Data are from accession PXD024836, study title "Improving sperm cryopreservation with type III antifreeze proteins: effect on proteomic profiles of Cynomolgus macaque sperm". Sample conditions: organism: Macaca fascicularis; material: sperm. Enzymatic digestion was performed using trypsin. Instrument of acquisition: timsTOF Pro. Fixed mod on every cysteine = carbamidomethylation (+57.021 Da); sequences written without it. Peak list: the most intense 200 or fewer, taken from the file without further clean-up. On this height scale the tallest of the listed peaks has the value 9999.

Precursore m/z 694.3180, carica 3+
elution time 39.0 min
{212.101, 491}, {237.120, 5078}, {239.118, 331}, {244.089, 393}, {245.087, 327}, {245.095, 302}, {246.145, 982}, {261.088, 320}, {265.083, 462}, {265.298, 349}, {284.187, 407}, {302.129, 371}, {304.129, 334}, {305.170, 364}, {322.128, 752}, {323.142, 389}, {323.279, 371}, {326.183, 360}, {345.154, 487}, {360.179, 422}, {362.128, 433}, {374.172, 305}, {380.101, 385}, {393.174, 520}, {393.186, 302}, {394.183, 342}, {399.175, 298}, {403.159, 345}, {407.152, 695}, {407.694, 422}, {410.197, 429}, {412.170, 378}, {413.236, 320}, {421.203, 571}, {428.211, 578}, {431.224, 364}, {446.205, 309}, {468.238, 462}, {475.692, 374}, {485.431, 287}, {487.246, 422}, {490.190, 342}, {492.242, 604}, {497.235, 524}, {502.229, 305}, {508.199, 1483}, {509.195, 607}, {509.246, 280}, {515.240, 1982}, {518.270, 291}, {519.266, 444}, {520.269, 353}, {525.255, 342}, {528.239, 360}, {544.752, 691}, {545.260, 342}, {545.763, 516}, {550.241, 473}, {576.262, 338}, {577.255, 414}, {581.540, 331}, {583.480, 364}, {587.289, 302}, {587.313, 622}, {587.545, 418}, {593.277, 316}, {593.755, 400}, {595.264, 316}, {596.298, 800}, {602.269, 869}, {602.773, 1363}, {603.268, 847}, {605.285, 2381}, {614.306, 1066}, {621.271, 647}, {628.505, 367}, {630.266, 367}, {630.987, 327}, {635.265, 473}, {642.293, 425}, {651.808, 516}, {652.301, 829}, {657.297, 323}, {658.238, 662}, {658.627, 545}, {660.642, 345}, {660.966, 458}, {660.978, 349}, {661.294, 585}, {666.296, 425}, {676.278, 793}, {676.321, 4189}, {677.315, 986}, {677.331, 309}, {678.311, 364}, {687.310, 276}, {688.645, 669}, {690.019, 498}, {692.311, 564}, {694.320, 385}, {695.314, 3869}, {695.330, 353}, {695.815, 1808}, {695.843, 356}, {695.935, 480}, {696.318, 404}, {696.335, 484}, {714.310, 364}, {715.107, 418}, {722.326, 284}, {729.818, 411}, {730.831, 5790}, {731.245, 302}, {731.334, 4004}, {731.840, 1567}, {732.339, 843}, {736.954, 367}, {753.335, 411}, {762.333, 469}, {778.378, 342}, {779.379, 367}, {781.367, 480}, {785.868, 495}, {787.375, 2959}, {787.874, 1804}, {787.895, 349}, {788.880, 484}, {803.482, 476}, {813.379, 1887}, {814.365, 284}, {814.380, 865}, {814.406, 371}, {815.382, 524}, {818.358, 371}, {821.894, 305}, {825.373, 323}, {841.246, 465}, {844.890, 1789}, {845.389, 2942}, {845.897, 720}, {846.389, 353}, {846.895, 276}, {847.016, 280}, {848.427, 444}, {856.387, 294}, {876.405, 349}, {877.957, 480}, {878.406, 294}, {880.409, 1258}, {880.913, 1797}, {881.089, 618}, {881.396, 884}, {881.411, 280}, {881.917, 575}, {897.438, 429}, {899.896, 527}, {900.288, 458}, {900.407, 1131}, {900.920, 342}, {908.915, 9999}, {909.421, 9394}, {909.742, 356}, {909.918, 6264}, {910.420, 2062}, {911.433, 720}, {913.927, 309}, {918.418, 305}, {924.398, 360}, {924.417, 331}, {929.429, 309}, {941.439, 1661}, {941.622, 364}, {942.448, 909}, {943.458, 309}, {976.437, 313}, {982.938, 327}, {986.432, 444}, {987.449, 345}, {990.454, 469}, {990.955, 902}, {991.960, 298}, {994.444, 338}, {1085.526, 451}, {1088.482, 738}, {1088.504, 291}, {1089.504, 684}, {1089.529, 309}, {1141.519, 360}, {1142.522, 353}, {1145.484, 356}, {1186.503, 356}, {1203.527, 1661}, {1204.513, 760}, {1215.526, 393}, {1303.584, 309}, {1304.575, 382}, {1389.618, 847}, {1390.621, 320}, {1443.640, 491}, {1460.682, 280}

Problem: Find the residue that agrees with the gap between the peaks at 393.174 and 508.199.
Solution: Difference 115.025, in line with aspartate (D) (residue mass 115.027).

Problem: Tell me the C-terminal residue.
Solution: The residue is arginine (R).

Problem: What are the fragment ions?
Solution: 605.285: y5, 676.321: y6 +A, 813.379: y7 +H, 941.439: y8 +Q, 1088.504: y9 +F, 544.752: y9++, 1203.527: y10 +D, 602.269: y10++, 651.808: y11++ +V, 1389.618: y12 +S, 1460.682: y13 +A, 730.831: y13++, 787.375: y14++ +L, 844.890: y15++ +D, 880.409: y16++ +A, 908.915: y17++ +G, 990.454: y18++ +Y, 393.174: b4, 508.199: b5 +D, 692.311: b7 +LA, 878.406: b9 +SV, 924.417: y8-NH3, 1186.503: y10-NH3, 593.755: y10-NH3++, 1443.640: y13-NH3, 722.326: y13-NH3++, 778.378: y14-H2O++, 900.407: y17-NH3++, 304.129: b3-H2O, 490.190: b5-H2O, 237.120: a2, 688.645: prec-NH3+++, 694.320: prec+++, 244.089: int(GAD), 407.152: int(YGAD), 731.334: y13++ isotope, 731.840: y13++ 2nd isotope, 732.339: y13++ 3rd isotope, 787.874: y14++ isotope, 814.380: y7 isotope, 815.382: y7 2nd isotope, 845.389: y15++ isotope, 845.897: y15++ 2nd isotope, 880.913: y16++ isotope, 881.411: y16++ 2nd isotope, 881.917: y16++ 3rd isotope, 909.421: y17++ isotope, 909.918: y17++ 2nd isotope, 910.420: y17++ 3rd isotope, 942.448: y8 isotope, 943.458: y8 2nd isotope, 990.955: y18++ isotope, 1390.621: y12 isotope

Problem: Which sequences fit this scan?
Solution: TYGADLASVDFQHATEEAR
Certainty: very high
Runners-up: none

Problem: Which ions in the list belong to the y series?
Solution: y5, y6, y7, y8, y9, y10, y11, y12, y13, y14, y15, y16, y17 and y18.

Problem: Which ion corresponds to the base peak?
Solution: Peak at m/z 908.915, assigned y17++: the last 17 residues (GADLASVDFQHATEEAR), charge 2+.

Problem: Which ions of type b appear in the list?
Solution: b4, b5, b7 and b9.

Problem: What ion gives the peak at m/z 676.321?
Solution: The ion at m/z 676.321 is y6, corresponding to the last 6 residues (ATEEAR), charge 1+.